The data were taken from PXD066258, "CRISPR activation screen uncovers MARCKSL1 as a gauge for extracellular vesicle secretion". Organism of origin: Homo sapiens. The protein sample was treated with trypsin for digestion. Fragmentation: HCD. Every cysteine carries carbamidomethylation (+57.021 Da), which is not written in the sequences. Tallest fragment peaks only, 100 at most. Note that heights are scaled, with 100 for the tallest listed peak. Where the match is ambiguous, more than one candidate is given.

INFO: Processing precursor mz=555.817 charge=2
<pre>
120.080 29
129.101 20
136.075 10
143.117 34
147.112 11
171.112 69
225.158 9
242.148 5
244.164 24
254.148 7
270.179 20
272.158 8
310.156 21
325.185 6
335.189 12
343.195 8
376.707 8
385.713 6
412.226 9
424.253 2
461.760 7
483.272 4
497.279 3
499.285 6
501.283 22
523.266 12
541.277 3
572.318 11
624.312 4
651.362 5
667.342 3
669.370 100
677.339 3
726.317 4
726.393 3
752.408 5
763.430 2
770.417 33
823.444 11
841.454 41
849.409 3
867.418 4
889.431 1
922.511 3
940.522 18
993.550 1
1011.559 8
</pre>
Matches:
- VAVATPAK(bio)K, 90%
Mods: biotinylation on K8
Molecular formula: C50H87N13O13S
Monoisotopic mass: 1109.6267 Da
Cleavages seen: 8 of 8
Species: Homo sapiens
Annotated peaks:
y1-H2O: 129.10
a2: 143.12
y1: 147.11
b2: 171.11
internal AVA: 242.15
internal VAT-H2O: 254.15
b3: 270.18
internal VAT: 272.16
y4++: 335.19
internal AVAT: 343.20
y5-H2O++: 376.71
y5++: 385.71
y6-H2O++: 412.23
b5-H2O: 424.25
y7-H2O++: 461.76
y2-H2O: 483.27
y8-H2O++: 497.28
y2: 501.28
internal PAK(bio): 523.27
y3: 572.32
internal TPAK(bio): 624.31
y4-H2O: 651.36
y4: 669.37
y5-H2O: 752.41
y5: 770.42
y6-H2O: 823.44
y6: 841.45
y7-H2O: 922.51
y7: 940.52
y8-H2O: 993.55
y8: 1011.56